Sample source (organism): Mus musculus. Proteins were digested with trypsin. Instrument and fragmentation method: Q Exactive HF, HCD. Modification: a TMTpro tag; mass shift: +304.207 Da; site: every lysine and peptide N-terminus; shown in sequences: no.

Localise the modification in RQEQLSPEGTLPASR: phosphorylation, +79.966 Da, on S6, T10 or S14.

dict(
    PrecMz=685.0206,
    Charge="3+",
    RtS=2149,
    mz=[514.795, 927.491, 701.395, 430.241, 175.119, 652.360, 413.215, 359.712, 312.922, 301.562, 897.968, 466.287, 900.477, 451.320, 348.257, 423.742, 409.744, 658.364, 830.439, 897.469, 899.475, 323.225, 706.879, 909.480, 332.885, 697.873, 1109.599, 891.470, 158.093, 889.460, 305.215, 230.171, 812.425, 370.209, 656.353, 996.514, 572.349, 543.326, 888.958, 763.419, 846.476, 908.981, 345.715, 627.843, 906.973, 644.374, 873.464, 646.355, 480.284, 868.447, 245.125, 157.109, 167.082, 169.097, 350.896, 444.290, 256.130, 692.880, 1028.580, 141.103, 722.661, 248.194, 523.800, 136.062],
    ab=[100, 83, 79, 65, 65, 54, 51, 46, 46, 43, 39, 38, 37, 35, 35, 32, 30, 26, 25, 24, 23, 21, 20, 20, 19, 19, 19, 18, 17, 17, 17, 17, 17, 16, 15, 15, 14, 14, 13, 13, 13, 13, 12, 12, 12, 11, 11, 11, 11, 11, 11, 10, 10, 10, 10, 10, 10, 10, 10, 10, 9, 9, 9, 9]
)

y6+ at 644.374, y8+ at 830.439 and y9+ at 927.491 can be matched with the modification on S6, but not with it on T10. For y4+ at 430.241, y8+ at 830.439 and y9+ at 927.491, S6 gives a match and placement on S14 gives none. The site is S6: RQEQLS[+79.9663]PEGTLPASR.

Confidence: 99%
Interpreted peaks:
- 175.119: y1+
- 430.241: y4+
- 543.326: y5+
- 644.374: y6+
- 701.395: y7+
- 830.439: y8+
- 927.491: y9+
- 359.712: b3++
- 846.476: b4+
- 423.742: b4++
- 480.284: b5++
- 157.109: y1-H2O+
- 158.093: y1-NH3+
- 245.125: y2-NH3+
- 413.215: y4-NH3+
- 812.425: y8-H2O+
- 909.480: y9-H2O+
- 996.514: y10-H3PO4+
- 1109.599: y11-H3PO4+
- 572.349: b2-NH3+
- 1028.580: b6-H3PO4+
- 514.795: b6-H3PO4++
- 627.843: b8-H3PO4++
- 656.353: b9-H3PO4++
- 706.879: b10-H3PO4++
- 763.419: b11-H3PO4++
- 652.360: precursor-H3PO4+++
- 141.103: int. PA-CO
- 169.097: int. PA
- 256.130: int. PAS
- 305.215: cleaved tag